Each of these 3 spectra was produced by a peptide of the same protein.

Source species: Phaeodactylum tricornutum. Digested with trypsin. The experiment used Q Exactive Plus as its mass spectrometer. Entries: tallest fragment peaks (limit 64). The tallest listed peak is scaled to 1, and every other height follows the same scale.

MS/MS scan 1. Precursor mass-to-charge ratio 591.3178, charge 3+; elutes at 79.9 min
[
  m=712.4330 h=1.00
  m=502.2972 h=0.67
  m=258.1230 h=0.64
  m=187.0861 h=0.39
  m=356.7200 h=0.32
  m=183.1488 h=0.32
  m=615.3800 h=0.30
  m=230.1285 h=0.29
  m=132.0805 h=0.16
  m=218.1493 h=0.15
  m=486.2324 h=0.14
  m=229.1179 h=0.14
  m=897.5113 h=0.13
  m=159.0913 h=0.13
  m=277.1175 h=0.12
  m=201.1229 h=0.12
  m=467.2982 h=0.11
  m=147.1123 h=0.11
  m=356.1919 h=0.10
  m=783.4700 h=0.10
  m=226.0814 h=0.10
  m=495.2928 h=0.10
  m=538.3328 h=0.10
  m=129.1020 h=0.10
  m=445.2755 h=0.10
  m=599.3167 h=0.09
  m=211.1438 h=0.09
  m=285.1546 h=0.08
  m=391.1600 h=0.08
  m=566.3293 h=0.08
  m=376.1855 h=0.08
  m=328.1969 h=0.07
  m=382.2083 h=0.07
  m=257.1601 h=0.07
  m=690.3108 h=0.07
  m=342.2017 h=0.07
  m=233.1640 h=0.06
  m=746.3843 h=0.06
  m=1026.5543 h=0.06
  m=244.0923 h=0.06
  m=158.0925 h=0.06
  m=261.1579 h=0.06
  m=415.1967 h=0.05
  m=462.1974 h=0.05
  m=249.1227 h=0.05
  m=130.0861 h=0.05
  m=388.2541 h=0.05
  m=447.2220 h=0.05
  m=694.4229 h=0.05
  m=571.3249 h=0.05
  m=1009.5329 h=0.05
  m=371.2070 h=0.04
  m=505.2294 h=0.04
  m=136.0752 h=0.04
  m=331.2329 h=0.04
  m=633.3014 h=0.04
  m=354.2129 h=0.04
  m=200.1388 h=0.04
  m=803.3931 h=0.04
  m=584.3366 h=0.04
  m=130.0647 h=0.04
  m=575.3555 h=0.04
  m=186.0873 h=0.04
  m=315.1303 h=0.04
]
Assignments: 129.10 [y(1)-H2O], 130.09 [y(1)-NH3], 147.11 [y(1)], 158.09 [internal-NA-CO], 159.09 [immonium W], 183.15 [internal-PI-CO], 186.09 [internal-NA], 200.14 [y(2)-H2O], 201.12 [y(2)-NH3], 211.14 [internal-PI], 218.15 [y(2)], 226.08 [internal-EN-H2O], 229.12 [internal-ID], 230.13 [a(2)], 233.16 [internal-LF-CO], 244.09 [internal-EN], 249.12 [internal-FE-CO], 258.12 [b(2)], 261.16 [internal-LF], 277.12 [internal-FE], 285.15 [internal-IGGG], 315.13 [internal-ENA], 331.23 [y(3)], 342.20 [internal-IDL], 356.72 [y(8)++], 371.21 [b(3)], 376.19 [internal-DLF], 382.21 [internal-PIGGG], 388.25 [y(4)], 391.16 [internal-FEN], 415.20 [internal-WID], 445.28 [y(5)], 462.20 [internal-FENA], 486.23 [b(4)], 495.29 [internal-PIGGGL], 502.30 [y(6)], 505.23 [internal-DLFE], 571.32 [a(5)], 599.32 [b(5)], 615.38 [y(7)], 712.43 [y(8)], 746.38 [b(6)], 783.47 [y(9)], 897.51 [y(10)], 1009.53 [y(11)-NH3], 1026.55 [y(11)]
Sequence: AWIDLFENAPIGGGLAK, probability 0.99

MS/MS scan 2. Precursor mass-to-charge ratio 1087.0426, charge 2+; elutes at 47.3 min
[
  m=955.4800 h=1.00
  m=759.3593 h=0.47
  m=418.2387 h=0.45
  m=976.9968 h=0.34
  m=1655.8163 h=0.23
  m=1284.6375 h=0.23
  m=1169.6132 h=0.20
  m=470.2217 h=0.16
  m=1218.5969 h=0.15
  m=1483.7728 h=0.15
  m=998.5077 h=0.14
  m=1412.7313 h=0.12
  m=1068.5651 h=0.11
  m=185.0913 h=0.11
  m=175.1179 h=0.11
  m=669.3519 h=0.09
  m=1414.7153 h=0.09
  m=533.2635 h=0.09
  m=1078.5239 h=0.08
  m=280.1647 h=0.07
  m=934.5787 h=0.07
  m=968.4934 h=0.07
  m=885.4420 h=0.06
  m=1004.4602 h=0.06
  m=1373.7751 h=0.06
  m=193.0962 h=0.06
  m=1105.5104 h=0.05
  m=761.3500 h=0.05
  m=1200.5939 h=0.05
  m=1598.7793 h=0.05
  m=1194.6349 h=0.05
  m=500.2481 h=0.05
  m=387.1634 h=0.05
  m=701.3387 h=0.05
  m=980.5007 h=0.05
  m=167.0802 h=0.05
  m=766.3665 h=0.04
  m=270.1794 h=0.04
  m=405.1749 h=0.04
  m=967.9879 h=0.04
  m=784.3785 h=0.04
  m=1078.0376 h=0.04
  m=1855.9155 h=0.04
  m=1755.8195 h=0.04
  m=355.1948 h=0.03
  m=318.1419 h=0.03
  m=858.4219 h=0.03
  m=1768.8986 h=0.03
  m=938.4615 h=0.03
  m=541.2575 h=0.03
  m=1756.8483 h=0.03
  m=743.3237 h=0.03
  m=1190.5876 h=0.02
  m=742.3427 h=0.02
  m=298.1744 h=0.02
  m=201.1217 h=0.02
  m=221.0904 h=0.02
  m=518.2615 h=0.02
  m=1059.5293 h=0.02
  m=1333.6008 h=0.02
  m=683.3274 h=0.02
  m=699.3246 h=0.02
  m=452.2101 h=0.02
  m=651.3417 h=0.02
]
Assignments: 167.08 [internal-PS-H2O], 175.12 [y(1)], 185.09 [internal-PS], 193.10 [a(2)], 201.12 [internal-SI], 221.09 [b(2)], 280.16 [internal-PSI-H2O], 298.17 [internal-PSI], 318.14 [b(3)], 355.19 [internal-PSIG], 387.16 [b(4)-H2O], 405.17 [b(4)], 418.24 [y(4)], 470.22 [internal-PSIGD], 500.25 [b(5)-H2O], 518.26 [b(5)], 533.26 [y(5)], 541.26 [internal-PSIGDA], 742.34 [y(7)-NH3], 743.32 [b(8)-H2O], 759.36 [y(7)], 761.35 [b(8)], 858.42 [y(8)], 938.46 [y(9)-NH3], 955.48 [y(9)], 967.99 [y(19)-H2O++], 968.49 [y(19)-NH3++], 977.00 [y(19)++], 1004.46 [b(10)], 1068.57 [y(10)], 1078.04 [parent-H2O++], 1078.52 [parent-NH3++], 1105.51 [b(11)], 1169.61 [y(11)], 1200.59 [b(12)-H2O], 1218.60 [b(12)], 1284.64 [y(12)], 1412.73 [y(13)], 1414.72 [b(14)], 1483.77 [y(14)], 1598.78 [y(15)], 1655.82 [y(16)], 1755.82 [b(17)], 1768.90 [y(17)], 1855.92 [y(18)]
Sequence: GYPSIGDAKDTIPVPEDGSVR, probability 0.99

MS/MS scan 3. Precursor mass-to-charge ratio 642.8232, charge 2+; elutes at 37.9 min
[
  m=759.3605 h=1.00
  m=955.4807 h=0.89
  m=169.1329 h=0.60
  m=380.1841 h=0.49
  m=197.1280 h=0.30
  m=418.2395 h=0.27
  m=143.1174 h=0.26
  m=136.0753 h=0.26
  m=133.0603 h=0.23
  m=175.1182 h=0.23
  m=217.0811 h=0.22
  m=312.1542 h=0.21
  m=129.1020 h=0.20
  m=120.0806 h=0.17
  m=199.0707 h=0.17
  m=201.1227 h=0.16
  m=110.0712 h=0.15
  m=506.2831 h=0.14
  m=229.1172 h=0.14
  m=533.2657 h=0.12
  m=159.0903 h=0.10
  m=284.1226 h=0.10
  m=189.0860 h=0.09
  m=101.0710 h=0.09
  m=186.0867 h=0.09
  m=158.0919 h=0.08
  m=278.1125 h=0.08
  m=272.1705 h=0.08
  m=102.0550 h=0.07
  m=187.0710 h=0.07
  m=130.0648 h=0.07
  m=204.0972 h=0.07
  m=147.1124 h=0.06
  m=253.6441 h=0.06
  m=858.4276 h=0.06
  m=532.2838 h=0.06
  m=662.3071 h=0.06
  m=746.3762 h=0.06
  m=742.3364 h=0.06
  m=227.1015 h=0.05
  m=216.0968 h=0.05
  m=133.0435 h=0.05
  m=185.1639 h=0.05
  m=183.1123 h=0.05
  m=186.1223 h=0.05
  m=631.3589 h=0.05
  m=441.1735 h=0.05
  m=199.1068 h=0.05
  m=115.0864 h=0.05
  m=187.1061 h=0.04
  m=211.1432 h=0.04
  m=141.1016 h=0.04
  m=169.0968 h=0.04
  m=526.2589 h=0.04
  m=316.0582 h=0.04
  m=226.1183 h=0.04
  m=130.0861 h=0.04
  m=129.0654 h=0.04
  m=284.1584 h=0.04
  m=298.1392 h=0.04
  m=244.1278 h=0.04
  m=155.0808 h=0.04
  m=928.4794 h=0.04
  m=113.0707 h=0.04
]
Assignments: 102.06 [immonium E], 158.09 [y(1)-NH3], 169.10 [internal-SV-H2O], 169.13 [internal-PV-CO], 175.12 [y(1)], 187.11 [internal-SV], 189.09 [a(2)], 197.13 [internal-PV], 199.07 [b(2)-H2O], 199.11 [internal-PE-CO], 211.14 [internal-IP], 217.08 [b(2)], 226.12 [internal-GSV-H2O], 227.10 [internal-PE], 244.13 [internal-GSV], 312.15 [b(3)-H2O], 380.18 [y(7)++], 418.24 [y(4)], 533.27 [y(5)], 662.31 [y(6)], 742.34 [y(7)-NH3], 759.36 [y(7)], 858.43 [y(8)], 955.48 [y(9)]
Sequence: DTIPVPEDGSVR, probability 0.99

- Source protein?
  Phosphoadenosine phosphosulphate reductase domain-containing protein (PHATR_25956, B5Y5U1).

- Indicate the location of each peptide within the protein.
  AWIDLFENAPIGGGLAK (205-221), GYPSIGDAKDTIPVPEDGSVR (251-271), DTIPVPEDGSVR (260-271).

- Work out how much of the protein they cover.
  Covered residues: 38/272 (14%).